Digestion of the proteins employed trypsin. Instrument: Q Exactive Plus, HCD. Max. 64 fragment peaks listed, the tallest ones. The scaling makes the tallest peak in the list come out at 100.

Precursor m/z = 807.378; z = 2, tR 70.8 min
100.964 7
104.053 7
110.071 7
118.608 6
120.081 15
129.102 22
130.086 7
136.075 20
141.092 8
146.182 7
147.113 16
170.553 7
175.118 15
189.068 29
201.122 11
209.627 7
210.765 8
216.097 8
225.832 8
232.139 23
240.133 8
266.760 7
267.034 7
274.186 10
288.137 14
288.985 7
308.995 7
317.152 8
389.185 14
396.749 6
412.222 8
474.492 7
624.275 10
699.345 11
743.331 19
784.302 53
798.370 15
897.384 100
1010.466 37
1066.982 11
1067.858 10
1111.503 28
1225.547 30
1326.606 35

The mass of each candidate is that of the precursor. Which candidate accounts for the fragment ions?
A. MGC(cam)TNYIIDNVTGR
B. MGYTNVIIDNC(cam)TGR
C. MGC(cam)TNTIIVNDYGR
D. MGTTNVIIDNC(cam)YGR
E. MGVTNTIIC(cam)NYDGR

E (MGVTNTIIC(cam)NYDGR). Matched b and y ions stand at 3 for A, 3 for B, 4 for C, 6 for D and 11 for E.

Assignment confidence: confident, 99%
Annotated peaks:
ion	m/z
imm. M	104.053
imm. Y	136.075
y1	175.118
b2	189.068
internal VT	201.122
internal TN	216.097
y2	232.139
b3	288.137
b4	389.185
y5	624.275
b7-H2O	699.345
y6	784.302
prec-H2O 2+	798.370
y7	897.384
y8	1010.466
y10	1225.547
y11	1326.606